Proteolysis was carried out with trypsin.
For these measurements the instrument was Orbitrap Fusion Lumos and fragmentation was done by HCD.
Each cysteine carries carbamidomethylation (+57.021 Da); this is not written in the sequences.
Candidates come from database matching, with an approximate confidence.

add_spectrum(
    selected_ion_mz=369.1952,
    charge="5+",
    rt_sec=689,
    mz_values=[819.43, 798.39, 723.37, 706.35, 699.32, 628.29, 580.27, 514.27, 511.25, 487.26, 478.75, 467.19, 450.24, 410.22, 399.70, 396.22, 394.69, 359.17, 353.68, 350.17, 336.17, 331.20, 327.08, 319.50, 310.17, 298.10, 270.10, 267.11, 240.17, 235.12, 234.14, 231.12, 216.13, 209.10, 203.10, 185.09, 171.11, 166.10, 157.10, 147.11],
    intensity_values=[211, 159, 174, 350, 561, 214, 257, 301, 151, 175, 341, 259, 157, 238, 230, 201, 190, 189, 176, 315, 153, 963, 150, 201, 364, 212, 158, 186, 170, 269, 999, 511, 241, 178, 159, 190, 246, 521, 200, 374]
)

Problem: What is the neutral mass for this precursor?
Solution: 1840.940 Da = 5 × (m/z − 1.00728).

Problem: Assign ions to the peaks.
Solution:
147.11,y1
157.10,y3-H2O++
166.10,y3++
171.11,internal-AV
185.09,internal-PS
209.10,internal-HA
216.13,y2-H2O
234.14,y2
235.12,internal-HP
240.17,b2-NH3
267.11,internal-HE
270.10,internal-CH-CO
298.10,internal-CH
331.20,y3
336.17,y9+++
350.17,y6++
353.68,b6-NH3++
399.70,y7++
410.22,b7-NH3++
450.24,y4-H2O
467.19,internal-HEEA
478.75,b8-NH3++
487.26,b8++
514.27,b9-NH3++
628.29,y5
699.32,y6
706.35,b6-NH3
723.37,b6
798.39,y7
819.43,b7-NH3

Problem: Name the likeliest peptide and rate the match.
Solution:
#1 KKHEEAIHAVACHPSK	99%

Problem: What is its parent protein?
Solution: Striatin-4 (Strn4, P58404), residues 729 to 744.

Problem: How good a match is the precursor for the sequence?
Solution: Theoretical m/z 369.1946; mass error +1.6 ppm.

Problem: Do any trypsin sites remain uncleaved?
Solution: Missed cleavages: 2; C-terminal to K1 and K2.